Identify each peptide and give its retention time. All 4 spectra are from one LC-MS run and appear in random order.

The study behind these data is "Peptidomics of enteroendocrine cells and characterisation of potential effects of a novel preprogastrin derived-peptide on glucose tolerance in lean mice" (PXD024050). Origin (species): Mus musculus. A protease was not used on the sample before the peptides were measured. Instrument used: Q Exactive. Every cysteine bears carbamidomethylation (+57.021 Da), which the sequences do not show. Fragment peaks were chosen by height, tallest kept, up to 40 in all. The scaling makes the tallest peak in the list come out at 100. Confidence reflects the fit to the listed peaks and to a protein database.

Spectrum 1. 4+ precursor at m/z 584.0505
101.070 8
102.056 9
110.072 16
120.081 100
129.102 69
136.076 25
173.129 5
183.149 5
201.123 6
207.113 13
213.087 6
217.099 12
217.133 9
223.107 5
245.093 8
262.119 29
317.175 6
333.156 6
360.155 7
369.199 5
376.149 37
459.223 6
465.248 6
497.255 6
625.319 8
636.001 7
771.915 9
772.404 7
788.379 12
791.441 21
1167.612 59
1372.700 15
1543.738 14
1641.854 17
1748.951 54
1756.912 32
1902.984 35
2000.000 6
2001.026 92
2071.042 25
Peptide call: FNAPFDVGIKLSGAQYQQHGR - very high
Annotation: 120.081 -> imm. F, 2001.026 -> y(18), 1756.912 -> y(16), 262.119 -> b(2), 136.076 -> imm. Y, 1641.854 -> y(15), 110.072 -> imm. H, 1372.700 -> y(12), 788.379 -> y(6), 771.915 -> y(14)^2+, 101.070 -> imm. Q, 245.093 -> b(2)-NH3, 625.319 -> y(5), 360.155 -> int PFD, 497.255 -> y(4), 333.156 -> b(3), 459.223 -> int PFDV, 201.123 -> int LS, 173.129 -> int LS-CO, 369.199 -> y(3)
Recorded at 49.4 min

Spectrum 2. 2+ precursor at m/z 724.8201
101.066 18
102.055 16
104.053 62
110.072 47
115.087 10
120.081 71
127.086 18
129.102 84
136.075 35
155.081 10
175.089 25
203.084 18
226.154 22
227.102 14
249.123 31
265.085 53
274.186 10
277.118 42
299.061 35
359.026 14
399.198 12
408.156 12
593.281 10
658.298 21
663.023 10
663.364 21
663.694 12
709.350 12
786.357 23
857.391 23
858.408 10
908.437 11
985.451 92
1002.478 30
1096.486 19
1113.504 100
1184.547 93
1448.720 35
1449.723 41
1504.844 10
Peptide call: FEMIHQAQQAMD - very high
Annotation: 1113.504 -> b(9), 1184.547 -> b(10), 985.451 -> b(8), 120.081 -> imm. F, 104.053 -> imm. M, 265.085 -> y(2), 110.072 -> imm. H, 277.118 -> b(2), 249.123 -> a(2), 175.089 -> int AM-CO, 857.391 -> b(7), 786.357 -> b(6), 658.298 -> b(5), 1096.486 -> b(9)-NH3, 203.084 -> int AM, 102.055 -> imm. E, 399.198 -> int AQQA, 408.156 -> b(3)
Recorded at 43.6 min

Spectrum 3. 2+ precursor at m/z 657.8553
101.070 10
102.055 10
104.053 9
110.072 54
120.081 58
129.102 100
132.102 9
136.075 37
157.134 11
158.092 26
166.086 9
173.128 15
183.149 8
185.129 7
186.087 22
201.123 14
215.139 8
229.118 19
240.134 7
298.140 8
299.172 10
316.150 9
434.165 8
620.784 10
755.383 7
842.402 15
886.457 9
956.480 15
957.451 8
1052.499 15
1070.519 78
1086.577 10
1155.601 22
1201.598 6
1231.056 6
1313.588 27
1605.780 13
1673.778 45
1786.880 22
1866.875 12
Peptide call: IDSIQRAGDNIL - very high
Annotation: 1070.519 -> b(10), 229.118 -> b(2), 956.480 -> b(9), 1052.499 -> b(10)-H2O, 201.123 -> a(2), 1086.577 -> y(10), 101.070 -> imm. Q, 316.150 -> b(3), 886.457 -> y(8), 132.102 -> y(1), 298.140 -> b(3)-H2O, 1201.598 -> y(11)
Recorded at 45.8 min

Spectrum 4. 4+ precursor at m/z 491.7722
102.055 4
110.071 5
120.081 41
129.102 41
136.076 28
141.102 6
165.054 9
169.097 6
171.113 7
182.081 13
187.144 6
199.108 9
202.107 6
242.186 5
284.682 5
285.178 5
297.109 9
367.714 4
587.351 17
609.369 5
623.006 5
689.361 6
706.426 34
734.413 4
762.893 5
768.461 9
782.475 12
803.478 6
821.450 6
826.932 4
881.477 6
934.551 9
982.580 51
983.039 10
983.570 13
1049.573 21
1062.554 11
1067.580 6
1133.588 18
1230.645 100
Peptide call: PTLKFFPAGPDRKVIDY - very high
Annotation: 1230.645 -> y(11), 120.081 -> imm. F, 706.426 -> a(6), 136.076 -> imm. Y, 1133.588 -> y(10), 587.351 -> b(5), 182.081 -> y(1), 1062.554 -> y(9), 199.108 -> b(2), 297.109 -> y(2), 171.113 -> a(2), 689.361 -> y(12)^2+, 169.097 -> int PA, 141.102 -> int PA-CO, 762.893 -> y(13)^2+, 623.006 -> y(16)^3+, 242.186 -> int LK, 285.178 -> b(5)-H2O^2+, 367.714 -> b(6)^2+, 734.413 -> b(6), 826.932 -> y(14)^2+
Recorded at 49.0 min